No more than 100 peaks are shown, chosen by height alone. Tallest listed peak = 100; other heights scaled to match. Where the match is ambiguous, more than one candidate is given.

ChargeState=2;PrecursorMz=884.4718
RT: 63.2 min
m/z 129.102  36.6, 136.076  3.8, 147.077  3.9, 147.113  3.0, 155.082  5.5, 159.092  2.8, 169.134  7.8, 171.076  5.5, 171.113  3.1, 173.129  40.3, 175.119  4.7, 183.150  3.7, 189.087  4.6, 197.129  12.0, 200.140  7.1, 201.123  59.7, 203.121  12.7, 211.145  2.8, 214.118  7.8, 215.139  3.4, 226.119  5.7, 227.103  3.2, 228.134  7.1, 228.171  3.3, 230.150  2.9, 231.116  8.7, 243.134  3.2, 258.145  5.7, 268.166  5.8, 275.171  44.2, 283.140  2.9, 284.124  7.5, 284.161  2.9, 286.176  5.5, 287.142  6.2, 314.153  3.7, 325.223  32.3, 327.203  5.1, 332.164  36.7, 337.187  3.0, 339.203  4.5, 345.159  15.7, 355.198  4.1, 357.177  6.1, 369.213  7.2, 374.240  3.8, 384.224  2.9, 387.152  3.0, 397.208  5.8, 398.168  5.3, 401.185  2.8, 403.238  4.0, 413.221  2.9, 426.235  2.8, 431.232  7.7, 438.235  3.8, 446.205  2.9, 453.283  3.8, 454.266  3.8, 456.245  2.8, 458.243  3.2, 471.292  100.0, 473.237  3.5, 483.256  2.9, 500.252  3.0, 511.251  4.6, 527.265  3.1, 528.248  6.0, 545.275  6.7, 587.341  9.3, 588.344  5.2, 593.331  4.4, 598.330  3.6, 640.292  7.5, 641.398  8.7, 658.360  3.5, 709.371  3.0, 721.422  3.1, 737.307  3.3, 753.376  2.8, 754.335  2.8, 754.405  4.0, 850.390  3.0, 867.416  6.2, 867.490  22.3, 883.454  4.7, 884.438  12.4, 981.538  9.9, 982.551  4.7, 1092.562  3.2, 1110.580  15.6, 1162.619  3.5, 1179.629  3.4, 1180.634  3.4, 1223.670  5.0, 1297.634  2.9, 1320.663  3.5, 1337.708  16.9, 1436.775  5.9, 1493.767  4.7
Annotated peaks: y1 +Q (147.08) | y2 +K (275.17) | y3 +V (374.24) | y4 +P (471.29) | y6 +GI (641.40) | y8 +PE (867.49) | y9 +N (981.54) | y10 +E (1110.58) | y11 +I (1223.67) | y12 +N (1337.71) | y13 +V (1436.78) | b2 +TV (201.12) | b3 +M (332.16) | b4 +V (431.23) | b5 +N (545.28) | b6 +I (658.36) | b14 (1493.77) | y2-NH3 (258.15) | y4-H2O (453.28) | y4-NH3 (454.27) | y10-H2O (1092.56) | b3-H2O (314.15) | b4-H2O (413.22) | b5-H2O (527.27) | b5-NH3 (528.25) | a2 (173.13) | a4 (403.24) | internal-PV-CO (169.13) | internal-GI (171.11) | internal-IP-CO (183.15) | internal-PV (197.13) | internal-NI-CO (200.14) | internal-VM-CO (203.12) | internal-IP (211.15) | internal-VN (214.12) | internal-IE-CO (215.14) | internal-PE (227.10) | internal-NI (228.13) | internal-VK (228.17) | internal-VM (231.12) | internal-IE (243.13) | internal-GIP (268.17) | internal-PEG (284.12) | internal-PVK (325.22) | internal-VNI (327.20) | internal-MVN (345.16) | internal-NIE (357.18) | internal-PEGI (397.21) | internal-NPEG (398.17) | internal-VNIE (456.25) | internal-MVNI (458.24) | internal-PEGIPV (593.33)
Match: TVMVNIENPEGIPVKQ
Estimated confidence: very high
Modifications: none
Formula: C77H130N20O25S
Mass error: +3.0 ppm
Backbone bonds with an ion: 12 of 15
Protein match: Complement C3 (C3, P01024)
Residues: 162-177
Organism: Homo sapiens
Precursor neutral mass: 1766.929 Da

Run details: The sample is from Homo sapiens. Experimental condition: clinical group: histologically normal; time: adult; material: gallbladder; extract: basic reversed-phase peptide fractionation; method: basic reversed-phase fractionation, LTQ Orbitrap Elite; fraction: 08. Peptides were fragmented with HCD.